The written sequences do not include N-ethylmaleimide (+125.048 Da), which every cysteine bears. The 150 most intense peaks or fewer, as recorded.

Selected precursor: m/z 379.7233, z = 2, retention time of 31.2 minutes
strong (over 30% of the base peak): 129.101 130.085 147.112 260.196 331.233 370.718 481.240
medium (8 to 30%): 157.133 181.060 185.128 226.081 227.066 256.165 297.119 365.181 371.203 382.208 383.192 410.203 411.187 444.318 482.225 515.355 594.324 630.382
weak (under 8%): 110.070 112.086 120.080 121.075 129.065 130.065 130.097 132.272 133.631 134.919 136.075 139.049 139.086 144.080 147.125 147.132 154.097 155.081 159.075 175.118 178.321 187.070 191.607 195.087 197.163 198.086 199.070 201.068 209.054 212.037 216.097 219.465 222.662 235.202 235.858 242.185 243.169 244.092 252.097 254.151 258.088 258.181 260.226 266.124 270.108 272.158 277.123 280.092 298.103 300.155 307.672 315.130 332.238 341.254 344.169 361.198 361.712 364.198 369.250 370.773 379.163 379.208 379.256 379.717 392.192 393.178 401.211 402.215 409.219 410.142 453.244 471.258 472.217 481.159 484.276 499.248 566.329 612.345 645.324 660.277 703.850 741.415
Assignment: QDAIALK, 99%
Mods: none | Precursor error: -1.8 ppm | Measured neutral mass: 757.432 Da | Stretches of unproven order: none
Matched peaks:
y1-H2O	129.101
y1-NH3	130.085
y1	147.112
int(AI-CO)	157.133
int(DA-CO)	159.075
int(AI)	185.128
int(DA)	187.070
a2	216.097
y4²⁺	222.662
b2-H2O	226.081
b2-NH3	227.066
y2-H2O	242.185
y2-NH3	243.169
b2	244.092
int(AIA)	256.165
y5²⁺	258.181
y2	260.196
b3-H2O	297.119
b3-NH3	298.103
int(DAI)	300.155
b3	315.130
y3	331.233
y3 13C	332.238
int(AIAL)	369.250
p-H2O²⁺	370.718
b4-H2O	410.203
b4-NH3	411.187
y4	444.318
a5	471.258
b5-H2O	481.240
b5-NH3	482.225
b5	499.248
y5	515.355
b6-H2O	594.324
y6	630.382

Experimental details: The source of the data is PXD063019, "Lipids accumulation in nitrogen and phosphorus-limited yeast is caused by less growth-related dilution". Species listed for the study: Yarrowia lipolytica and Rhodotorula toruloides. Sample conditions: strain: IFO0880; material: cells; method: label-free data-dependent acquisition, Orbitrap Fusion Lumos. Proteins were subjected to digestion with trypsin. Fragmentation type: HCD.